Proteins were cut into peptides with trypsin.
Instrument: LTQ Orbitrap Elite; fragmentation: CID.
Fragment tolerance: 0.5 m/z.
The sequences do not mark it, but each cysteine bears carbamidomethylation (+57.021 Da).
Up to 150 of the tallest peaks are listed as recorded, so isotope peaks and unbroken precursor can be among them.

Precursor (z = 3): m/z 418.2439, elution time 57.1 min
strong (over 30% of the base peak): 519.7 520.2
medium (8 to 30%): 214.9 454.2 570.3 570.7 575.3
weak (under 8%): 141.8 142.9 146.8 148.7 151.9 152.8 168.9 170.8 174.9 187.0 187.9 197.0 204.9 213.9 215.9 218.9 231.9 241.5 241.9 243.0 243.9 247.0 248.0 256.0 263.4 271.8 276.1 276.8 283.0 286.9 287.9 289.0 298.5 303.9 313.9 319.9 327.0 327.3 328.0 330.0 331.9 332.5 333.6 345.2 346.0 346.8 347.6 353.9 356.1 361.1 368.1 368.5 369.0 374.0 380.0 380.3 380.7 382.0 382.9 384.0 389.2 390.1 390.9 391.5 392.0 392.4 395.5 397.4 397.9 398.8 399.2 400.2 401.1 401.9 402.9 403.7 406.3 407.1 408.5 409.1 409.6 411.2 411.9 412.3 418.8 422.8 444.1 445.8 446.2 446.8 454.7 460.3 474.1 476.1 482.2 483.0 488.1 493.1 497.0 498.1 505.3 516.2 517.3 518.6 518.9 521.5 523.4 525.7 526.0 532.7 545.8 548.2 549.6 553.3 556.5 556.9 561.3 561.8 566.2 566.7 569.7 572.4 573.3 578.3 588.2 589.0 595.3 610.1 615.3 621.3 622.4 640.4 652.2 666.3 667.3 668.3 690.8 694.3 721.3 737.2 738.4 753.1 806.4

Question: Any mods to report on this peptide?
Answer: None.

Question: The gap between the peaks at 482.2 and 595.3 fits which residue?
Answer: For a gap of 113.1, the match is leucine or isoleucine (L/I), with residue mass 113.1.

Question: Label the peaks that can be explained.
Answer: a2 187.0; b2 214.9; y6++ 333.6; y10+++ 346.8; y7++ 369.0; y8-H2O++ 409.6; y9++ 454.2; y4 482.2; y4 13C 483.0; y10++ 519.7; y11-H2O++ 561.3; y11++ 570.3; y5 595.3

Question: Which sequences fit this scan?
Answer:
1. ITMAVAAIHLGR	99%

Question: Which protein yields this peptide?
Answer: GDP-mannose 4,6-dehydratase (gmd, A0A7X0DRD9, Rhizobium leguminosarum), residues 201 to 212 (shared; other genes: 1).